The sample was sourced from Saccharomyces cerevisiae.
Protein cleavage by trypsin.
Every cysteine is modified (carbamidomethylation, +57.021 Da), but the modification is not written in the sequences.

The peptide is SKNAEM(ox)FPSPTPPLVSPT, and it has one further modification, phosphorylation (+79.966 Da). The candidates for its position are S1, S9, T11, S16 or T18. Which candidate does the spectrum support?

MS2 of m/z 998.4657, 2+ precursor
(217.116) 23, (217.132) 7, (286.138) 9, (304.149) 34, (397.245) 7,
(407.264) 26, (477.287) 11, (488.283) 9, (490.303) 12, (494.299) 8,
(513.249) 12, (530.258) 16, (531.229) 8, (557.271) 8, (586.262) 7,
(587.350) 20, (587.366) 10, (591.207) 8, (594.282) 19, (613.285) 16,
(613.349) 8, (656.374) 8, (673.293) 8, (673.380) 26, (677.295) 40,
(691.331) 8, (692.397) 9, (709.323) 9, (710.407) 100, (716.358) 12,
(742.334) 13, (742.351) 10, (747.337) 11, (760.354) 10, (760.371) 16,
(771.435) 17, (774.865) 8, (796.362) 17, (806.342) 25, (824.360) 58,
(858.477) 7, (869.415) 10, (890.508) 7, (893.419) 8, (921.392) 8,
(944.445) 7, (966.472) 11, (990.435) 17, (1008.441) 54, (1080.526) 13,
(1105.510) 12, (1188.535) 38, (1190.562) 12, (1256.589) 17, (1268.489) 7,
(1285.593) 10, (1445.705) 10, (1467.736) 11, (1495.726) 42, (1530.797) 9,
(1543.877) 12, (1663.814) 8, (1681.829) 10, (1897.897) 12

The site of modification is T11; the peptide is SKNAEM(ox)FPSPT(ph)PPLVSPT. There is a fit between b9 at 1008.441 and b10 at 1105.510 and T11, and none between b9 at 1008.441 and b10 at 1105.510 and S9. The signal assigned to y3 at 304.149, y6 at 613.349 and y7 at 710.407 is compatible with T11 and not with S16. Supporting ion data: y2 at 217.116, y3 at 304.149 and y7 at 710.407. Fit: T11, not T18.

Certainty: probable
Next best: SKNAEM(ox)FPS(ph)PTPPLVSPT	outside chance
Fragment ions, taking the likeliest candidate: y2 = 217.12, y3-H2O = 286.14, y3 = 304.15, internal PLVS = 397.25, internal PPLV = 407.26, internal PPLVS = 494.30, b5 = 530.26, internal PT(ph)PPL = 586.26, y6 = 613.35, b6 = 677.30, y7-H2O = 692.40, y7 = 710.41, a7 = 796.36, b7-H2O = 806.34, b7 = 824.36, y9-H3PO4 = 890.51, b9-CH4SO = 944.45, b9-H2O = 990.44, b9 = 1008.44, b10 = 1105.51, b11-H3PO4 = 1188.54, b11-H2O = 1268.49, b12-H3PO4 = 1285.59, b14-H3PO4 = 1495.73, b16-H3PO4 = 1681.83